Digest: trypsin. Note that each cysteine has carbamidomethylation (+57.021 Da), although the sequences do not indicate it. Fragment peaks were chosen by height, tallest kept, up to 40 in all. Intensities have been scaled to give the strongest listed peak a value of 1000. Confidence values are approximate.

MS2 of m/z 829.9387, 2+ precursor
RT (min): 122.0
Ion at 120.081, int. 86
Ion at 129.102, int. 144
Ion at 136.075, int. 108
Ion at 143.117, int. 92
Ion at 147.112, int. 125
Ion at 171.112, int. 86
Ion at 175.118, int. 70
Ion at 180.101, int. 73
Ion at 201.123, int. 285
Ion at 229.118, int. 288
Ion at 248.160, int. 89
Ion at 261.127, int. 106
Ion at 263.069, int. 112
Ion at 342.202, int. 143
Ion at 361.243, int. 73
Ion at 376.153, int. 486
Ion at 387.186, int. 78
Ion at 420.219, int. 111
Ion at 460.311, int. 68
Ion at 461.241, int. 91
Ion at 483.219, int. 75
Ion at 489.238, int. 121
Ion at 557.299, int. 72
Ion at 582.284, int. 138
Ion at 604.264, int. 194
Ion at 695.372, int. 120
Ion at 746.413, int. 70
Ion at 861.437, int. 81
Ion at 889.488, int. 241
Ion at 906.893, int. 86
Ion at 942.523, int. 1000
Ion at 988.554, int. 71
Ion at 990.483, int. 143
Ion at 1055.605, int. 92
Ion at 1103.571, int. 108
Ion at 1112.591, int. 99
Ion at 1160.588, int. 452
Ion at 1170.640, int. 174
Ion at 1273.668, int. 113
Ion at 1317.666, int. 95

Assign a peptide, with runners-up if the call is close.
DIIM[Oxidation]DIPQQEVITK (0.99)

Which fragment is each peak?
942.52 is y8, 376.15 is IM[Oxidation]D internal, 229.12 is b2, 201.12 is a2, 604.26 is b5, 1170.64 is y10, 129.10 is y1-H2O, 342.20 is b3, 582.28 is PQQEV internal, 147.11 is y1, 489.24 is b4, 695.37 is PQQEVI internal, 263.07 is M[Oxidation]D internal, 261.13 is IM[Oxidation] internal, 1317.67 is y11, 1055.61 is y9, 461.24 is a4, 248.16 is y2, 483.22 is PQQE internal, 361.24 is y3, 460.31 is y4

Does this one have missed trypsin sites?
None were missed.

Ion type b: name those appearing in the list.
b2, b3, b4 and b5.

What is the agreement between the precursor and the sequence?
The mass error is +1.9 ppm, as the calculated m/z is 829.9371.

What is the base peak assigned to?
For m/z 942.523, the assignment is y8: the last 8 residues (PQQEVITK), charge 1+.